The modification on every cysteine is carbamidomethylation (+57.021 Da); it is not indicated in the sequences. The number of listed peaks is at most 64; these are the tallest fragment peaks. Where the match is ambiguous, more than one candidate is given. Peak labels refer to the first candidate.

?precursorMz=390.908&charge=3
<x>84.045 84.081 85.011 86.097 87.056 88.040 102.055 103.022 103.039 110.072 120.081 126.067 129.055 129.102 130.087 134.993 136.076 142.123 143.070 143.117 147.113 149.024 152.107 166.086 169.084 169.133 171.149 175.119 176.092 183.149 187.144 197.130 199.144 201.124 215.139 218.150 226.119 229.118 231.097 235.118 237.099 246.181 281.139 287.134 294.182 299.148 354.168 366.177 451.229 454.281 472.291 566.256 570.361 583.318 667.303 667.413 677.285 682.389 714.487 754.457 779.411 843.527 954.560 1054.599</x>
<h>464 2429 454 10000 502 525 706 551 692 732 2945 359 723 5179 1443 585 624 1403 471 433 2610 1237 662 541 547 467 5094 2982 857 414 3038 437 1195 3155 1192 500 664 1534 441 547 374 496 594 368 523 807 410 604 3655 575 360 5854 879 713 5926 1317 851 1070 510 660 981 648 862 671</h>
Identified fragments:
- imm E-18, 84.045
- imm K-17, 84.081
- imm L/I, 86.097
- imm N, 87.056
- imm E, 102.055
- y1-18, 129.102
- y1-17, 130.087
- y1, 147.113
- a2, 171.149
- b2, 199.144
- y2, 246.181
- y6, 714.487
- y7, 843.527
- y8-18, 954.560
Best hit: VVEEINKIVK
How sure: confident
Calculated mass: 1169.7020 Da
Intensity explained: 36%
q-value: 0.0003
From protein: Protein SCP160 (SCP160, P06105)
Residues: 925-934
Precursor neutral mass: 1169.702 Da
Residues the ladder does not order: I5-I8

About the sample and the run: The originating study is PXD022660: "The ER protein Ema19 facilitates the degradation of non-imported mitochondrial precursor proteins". The study's record names Chlamydomonas reinhardtii and Saccharomyces cerevisiae. Experimental condition: material: cell lysate; medium: full medium with 2% glucose; extract: GFP-Trap co-immunoprecipitation, on-bead tryptic digest. Enzyme: trypsin. Measurements were performed with Q Exactive HF as the instrument. Fragment peaks have been charge-reduced to 1+ wherever their charge could be determined.